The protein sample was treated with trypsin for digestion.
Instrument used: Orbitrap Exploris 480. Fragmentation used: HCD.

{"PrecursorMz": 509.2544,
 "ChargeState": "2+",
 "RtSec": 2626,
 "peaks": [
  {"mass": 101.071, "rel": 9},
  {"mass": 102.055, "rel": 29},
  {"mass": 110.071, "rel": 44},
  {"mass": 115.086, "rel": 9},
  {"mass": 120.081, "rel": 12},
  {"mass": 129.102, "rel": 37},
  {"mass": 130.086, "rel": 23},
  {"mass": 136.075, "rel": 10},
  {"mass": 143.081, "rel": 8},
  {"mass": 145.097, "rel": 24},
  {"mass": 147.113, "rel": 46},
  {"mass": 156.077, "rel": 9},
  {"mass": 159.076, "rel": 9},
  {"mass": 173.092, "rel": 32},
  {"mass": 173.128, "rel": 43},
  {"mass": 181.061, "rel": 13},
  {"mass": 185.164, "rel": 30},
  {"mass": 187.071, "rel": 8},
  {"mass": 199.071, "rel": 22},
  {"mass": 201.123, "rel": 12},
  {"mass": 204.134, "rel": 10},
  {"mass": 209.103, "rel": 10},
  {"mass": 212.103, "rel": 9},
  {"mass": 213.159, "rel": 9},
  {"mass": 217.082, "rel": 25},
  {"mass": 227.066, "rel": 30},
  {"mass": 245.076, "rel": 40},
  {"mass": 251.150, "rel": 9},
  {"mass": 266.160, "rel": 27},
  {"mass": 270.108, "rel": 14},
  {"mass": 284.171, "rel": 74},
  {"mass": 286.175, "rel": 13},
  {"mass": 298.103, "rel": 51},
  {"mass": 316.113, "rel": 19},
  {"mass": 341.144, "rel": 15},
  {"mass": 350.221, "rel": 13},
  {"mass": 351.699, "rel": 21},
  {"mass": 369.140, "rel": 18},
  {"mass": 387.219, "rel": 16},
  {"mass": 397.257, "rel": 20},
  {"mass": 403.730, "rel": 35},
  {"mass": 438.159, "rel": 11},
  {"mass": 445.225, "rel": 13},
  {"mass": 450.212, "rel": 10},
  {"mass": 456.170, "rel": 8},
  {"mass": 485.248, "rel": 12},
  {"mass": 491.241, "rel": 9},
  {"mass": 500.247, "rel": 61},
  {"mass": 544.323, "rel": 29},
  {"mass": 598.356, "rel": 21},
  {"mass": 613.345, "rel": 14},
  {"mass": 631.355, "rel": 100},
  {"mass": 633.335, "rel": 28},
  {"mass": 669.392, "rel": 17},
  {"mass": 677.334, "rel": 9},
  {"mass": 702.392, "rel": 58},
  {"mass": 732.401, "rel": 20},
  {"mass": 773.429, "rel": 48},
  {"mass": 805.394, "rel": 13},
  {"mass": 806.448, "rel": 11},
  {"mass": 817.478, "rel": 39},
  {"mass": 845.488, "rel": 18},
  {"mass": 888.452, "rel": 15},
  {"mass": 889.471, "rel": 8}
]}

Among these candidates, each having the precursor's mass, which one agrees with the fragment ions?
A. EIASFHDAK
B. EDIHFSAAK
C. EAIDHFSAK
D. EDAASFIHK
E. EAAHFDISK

Answer: D
Matches among the b and y ions: 2 for A, 5 for B, 2 for C, 12 for D and 2 for E.

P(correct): 0.99
Matched peaks:
102.055,a1
110.071,H immonium
115.086,int(AA-CO)
120.081,F immonium
129.102,y1-H2O
130.086,y1-NH3
143.081,int(AA)
147.113,y1
159.076,int(AS)
187.071,int(DA)
217.082,a2
227.066,b2-H2O
245.076,b2
251.150,int(IH)
266.160,y2-H2O
284.171,y2
298.103,b3-H2O
316.113,b3
351.699,y6^2
369.140,b4-H2O
387.219,y7^2
397.257,y3
456.170,b5-H2O
485.248,int(SFIH)
500.247,prec-H2O^2
544.323,y4
613.345,y5-H2O
631.355,y5
702.392,y6
773.429,y7
888.452,y8
Likely interfering peptide: VLHAPSPIGK, 2+, precursor 509.81. Ions: y2 204.134, b2 213.159, b3 350.221, y6 598.356, y7 669.392, y8 806.448